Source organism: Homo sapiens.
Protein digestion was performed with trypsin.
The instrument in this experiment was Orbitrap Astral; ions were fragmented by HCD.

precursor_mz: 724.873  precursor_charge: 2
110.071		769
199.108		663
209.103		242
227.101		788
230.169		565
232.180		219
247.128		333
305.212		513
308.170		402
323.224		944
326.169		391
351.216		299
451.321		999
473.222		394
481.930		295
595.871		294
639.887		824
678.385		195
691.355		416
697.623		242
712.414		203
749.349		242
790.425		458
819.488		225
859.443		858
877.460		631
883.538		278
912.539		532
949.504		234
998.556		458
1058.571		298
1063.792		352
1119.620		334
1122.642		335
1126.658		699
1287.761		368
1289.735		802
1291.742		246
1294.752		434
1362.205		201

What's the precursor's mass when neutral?
Mass (neutral) 1447.731 Da, computed as (m/z − 1.00728) × 2.

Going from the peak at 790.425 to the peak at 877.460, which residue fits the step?
The step is 87.035; serine (S) has residue mass 87.032 and matches it.

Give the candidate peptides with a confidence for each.
- (tmtpro)-GDVDVSVPEVE, 0.99

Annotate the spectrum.
247.128 (y2) | 305.212 (whole tag) | 473.222 (y4) | 691.355 (b4) | 790.425 (b5) | 859.443 (b6-H2O) | 877.460 (b6)

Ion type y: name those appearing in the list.
y2 and y4.

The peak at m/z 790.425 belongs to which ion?
That's b5 at m/z 790.425, in other words the first 5 residues (GDVDV), charge 1+.

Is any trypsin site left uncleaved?
No.